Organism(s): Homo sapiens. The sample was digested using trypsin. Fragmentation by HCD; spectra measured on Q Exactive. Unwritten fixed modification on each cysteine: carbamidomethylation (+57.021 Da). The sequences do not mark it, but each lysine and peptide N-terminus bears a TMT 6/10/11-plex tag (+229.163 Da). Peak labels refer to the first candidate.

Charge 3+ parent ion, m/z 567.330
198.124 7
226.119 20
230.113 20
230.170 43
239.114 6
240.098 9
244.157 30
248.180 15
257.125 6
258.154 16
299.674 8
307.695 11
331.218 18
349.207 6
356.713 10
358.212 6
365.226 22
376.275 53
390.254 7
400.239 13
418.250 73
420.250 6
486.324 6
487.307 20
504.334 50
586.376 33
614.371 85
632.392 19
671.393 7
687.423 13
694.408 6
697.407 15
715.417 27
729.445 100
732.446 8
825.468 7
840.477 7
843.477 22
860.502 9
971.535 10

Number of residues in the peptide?
The peptide is 11 residues long.

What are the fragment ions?
729.445: y4
614.371: b4
418.250: b2
376.275: y1
504.334: y2
230.170: cleaved tag
586.376: a4
244.157: y2-17(2+)
715.417: b5
843.477: b6
365.226: y4(2+)
487.307: a3
226.119: internal-QP
230.113: internal-TQ
632.392: y3
331.218: b1
697.407: b5-18
400.239: b2-18
687.423: a5
356.713: y4-17(2+)
971.535: b7
840.477: y5-17
390.254: a2
825.468: b6-18
198.124: internal-QP-28
486.324: y2-18
257.125: internal-QQ

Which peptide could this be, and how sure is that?
TSPVTQQPQQK (99%)

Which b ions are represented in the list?
b1, b2, b4, b5, b6 and b7.

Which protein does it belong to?
Exonuclease 3'-5' domain-containing protein 2 (EXD2, Q9NVH0), residues 36 to 46.

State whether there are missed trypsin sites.
There are none.

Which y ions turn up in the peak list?
y1, y2, y3 and y4.